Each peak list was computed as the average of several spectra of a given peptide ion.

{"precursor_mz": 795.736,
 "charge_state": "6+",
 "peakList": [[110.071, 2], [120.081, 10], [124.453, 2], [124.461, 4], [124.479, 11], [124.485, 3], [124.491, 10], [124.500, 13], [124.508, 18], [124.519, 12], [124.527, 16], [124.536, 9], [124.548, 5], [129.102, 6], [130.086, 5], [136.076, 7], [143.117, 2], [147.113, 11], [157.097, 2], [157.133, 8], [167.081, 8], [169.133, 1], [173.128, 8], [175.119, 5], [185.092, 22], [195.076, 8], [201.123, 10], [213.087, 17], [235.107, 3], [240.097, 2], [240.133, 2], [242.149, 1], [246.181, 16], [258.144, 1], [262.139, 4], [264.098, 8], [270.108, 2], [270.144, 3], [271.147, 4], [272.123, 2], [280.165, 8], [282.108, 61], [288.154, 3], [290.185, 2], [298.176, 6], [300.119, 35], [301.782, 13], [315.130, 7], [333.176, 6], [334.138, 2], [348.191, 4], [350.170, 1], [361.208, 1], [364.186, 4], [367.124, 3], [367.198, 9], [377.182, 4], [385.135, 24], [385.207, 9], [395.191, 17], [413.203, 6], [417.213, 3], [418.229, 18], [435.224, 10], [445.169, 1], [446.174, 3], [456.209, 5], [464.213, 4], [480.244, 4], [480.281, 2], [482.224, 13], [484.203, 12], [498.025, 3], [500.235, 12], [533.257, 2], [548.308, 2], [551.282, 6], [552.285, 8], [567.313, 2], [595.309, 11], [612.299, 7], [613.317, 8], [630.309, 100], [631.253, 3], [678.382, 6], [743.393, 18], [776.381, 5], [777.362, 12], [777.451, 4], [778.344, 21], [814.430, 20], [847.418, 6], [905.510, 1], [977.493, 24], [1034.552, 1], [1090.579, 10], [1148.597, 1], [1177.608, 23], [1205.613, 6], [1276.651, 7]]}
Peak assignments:
147.113 y1
246.181 y2
678.382 y6
777.451 y7
905.510 y8
1034.552 y9
1148.597 y10
1205.613 y11
1276.651 y12
129.102 y1-H2O
130.086 y1-NH3
120.081 imm(F)
136.076 imm(Y)
ID: NDDIEIALAETRAAIAYGADEVDVVFPYRALMAGNEQVGFDLVK, probability 60%

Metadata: The sample was sourced from Escherichia coli. Fragmentation = HCD.